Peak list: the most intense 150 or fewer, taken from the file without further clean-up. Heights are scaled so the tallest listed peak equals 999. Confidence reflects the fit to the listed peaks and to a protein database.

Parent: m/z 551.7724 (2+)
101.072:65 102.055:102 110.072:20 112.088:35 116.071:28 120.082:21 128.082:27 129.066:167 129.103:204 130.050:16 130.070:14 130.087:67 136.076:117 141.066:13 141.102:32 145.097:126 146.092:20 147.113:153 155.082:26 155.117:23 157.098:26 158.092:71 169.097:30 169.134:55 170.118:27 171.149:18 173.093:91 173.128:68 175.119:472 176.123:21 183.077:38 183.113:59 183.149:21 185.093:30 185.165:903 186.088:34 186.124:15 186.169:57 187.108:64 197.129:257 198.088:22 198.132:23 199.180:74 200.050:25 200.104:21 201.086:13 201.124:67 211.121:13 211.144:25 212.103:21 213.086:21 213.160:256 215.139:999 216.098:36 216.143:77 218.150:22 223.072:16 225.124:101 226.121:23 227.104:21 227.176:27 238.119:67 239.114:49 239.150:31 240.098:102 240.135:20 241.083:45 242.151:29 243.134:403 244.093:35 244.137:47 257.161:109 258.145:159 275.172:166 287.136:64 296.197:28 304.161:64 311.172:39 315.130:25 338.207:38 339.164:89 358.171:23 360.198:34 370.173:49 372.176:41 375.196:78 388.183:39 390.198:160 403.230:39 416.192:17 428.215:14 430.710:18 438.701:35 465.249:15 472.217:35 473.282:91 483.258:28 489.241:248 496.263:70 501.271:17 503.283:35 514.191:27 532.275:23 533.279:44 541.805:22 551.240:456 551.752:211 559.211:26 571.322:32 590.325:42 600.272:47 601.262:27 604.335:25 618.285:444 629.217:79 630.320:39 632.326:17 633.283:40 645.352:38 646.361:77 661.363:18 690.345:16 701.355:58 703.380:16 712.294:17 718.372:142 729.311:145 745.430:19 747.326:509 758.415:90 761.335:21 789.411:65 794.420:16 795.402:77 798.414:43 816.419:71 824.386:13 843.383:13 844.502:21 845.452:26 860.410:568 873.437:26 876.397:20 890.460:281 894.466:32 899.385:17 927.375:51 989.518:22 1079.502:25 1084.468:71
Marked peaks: 102.055 a1 | 112.088 Imm-R-NH3 | 158.092 y1-NH3 | 173.093 int. AE-CO | 175.119 y1 | 176.123 y1 M+1 | 183.077 int. AE-H2O | 186.088 int. NA | 199.180 int. IL-CO | 201.086 int. AE | 215.139 a2 | 216.098 int. EN-CO | 216.143 a2 M+1 | 225.124 b2-H2O | 227.176 int. IL | 243.134 b2 | 244.093 int. EN | 244.137 b2 M+1 | 287.136 y2-NH3 | 304.161 y2 | 315.130 int. ENA | 338.207 b3-H2O | 358.171 y3-NH3 | 372.176 int. LEE | 375.196 y3 | 430.710 y7 2+ | 472.217 y4-NH3 | 489.241 y4 | 600.272 y5-H2O | 601.262 y5-NH3 | 618.285 y5 | 729.311 y6-H2O | 747.326 y6 | 843.383 y7-NH3 | 860.410 y7
Best match: EILEENAER (0.99)
Molecular formula: C45H75N13O19; Error: +0.0 ppm; Cleavages seen: 7 of 8; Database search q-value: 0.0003; From protein: Kinesin-like protein KIF20B (KIF20B, Q96Q89); Position in protein: 629-637; Organism: Homo sapiens; Measured neutral mass: 1101.530 Da

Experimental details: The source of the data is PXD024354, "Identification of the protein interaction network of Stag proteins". This sample is of Homo sapiens origin. Conditions of this sample: strain: HCT116 RAD21-mAID-mClover OsTIR1; material: chromatin-bound protein immunoprecipitate. For digestion, trypsin was used. Run on Q Exactive. Where isotope peaks gave a fragment's charge, it was converted to its singly charged m/z.